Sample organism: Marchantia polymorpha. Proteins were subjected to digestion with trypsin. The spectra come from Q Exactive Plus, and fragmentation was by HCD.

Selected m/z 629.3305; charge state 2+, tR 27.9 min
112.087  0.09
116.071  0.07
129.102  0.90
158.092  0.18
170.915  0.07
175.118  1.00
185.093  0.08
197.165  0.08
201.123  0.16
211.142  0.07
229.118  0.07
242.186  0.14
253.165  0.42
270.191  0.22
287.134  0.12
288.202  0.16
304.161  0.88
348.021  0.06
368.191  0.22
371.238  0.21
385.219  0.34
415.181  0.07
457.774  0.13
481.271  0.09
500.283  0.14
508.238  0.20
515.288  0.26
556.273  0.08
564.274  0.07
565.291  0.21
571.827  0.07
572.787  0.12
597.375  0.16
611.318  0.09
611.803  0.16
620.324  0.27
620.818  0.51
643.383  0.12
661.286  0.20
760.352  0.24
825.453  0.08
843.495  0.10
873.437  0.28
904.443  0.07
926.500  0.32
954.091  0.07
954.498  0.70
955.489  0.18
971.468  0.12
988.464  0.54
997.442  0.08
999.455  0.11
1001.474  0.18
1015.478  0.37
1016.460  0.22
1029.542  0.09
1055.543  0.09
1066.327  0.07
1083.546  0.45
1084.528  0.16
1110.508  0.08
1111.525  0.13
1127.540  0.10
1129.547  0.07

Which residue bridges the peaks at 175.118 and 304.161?
It works out to 129.043, which fits glutamate (E) (residue mass 129.043).

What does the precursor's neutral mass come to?
1256.646 Da, where the mass equals 2 times (m/z − 1.00728).

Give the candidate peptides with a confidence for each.
LRDIVNNEER
Estimated confidence: 99%

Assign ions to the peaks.
175.118 y1, 304.161 y2, 661.286 y5, 760.352 y6, 873.437 y7, 988.464 y8, 572.787 y9++, 270.191 b2, 385.219 b3, 597.375 b5, 825.453 b7, 954.498 b8, 1083.546 b9, 158.092 y1-NH3, 287.134 y2-NH3, 1127.540 y9-NH3, 564.274 y9-NH3++, 253.165 b2-NH3, 368.191 b3-NH3, 481.271 b4-NH3, 926.500 a8, 1055.543 a9, 620.324 precursor-H2O++, 620.818 precursor-NH3++, 201.123 int(DI-CO), 229.118 int(DI), 112.087 immonium R-NH3

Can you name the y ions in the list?
y1, y2, y5, y6, y7, y8 and y9.

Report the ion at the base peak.
Peak at m/z 175.118, assigned y1: the last residue (R), charge 1+.

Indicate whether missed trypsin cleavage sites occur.
The number of missed sites is 1: after R2.

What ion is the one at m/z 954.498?
The identity of the m/z 954.498 peak is b8: the first 8 residues (LRDIVNNE), charge 1+.